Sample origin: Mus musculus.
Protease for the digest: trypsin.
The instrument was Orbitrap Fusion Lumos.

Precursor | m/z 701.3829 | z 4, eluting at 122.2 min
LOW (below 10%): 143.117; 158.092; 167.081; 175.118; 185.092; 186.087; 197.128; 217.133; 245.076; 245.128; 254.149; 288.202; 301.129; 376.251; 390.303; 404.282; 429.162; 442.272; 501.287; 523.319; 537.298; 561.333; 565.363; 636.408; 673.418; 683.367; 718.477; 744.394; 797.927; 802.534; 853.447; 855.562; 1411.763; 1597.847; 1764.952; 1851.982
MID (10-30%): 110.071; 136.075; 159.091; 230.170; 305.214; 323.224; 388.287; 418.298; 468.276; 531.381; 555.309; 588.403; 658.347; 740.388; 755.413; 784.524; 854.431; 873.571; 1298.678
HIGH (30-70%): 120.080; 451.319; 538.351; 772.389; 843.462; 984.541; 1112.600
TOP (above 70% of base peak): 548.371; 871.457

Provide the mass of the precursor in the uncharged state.
(m/z − 1.00728) × 4 = 2801.502 Da.

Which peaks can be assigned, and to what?
y1+ 451.32, y2+ 548.37, y4+ 718.48, b1+ 442.27, b3+ 658.35, b4+ 772.39, b5+ 871.46, b6+ 984.54, b7+ 1112.60, b8+ 1298.68, b9+ 1411.76, b5-H2O+ 853.45, b5-NH3+ 854.43, a4+ 744.39, a5+ 843.46, internal NA-CO 158.09, internal NA 186.09, internal DE 245.08, imm H 110.07, imm W 159.09, intact tag 305.21

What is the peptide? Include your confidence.
(+304.21)-HTDNVIQWLNAMDEIGLPK(+304.21) - 0.99

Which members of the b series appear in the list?
b1, b3, b4, b5, b6, b7, b8 and b9.

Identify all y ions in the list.
y1, y2 and y4.

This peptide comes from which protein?
Ras GTPase-activating-like protein IQGAP1 (Iqgap1, Q9JKF1), residues 112 to 130 (shared; other genes: 1).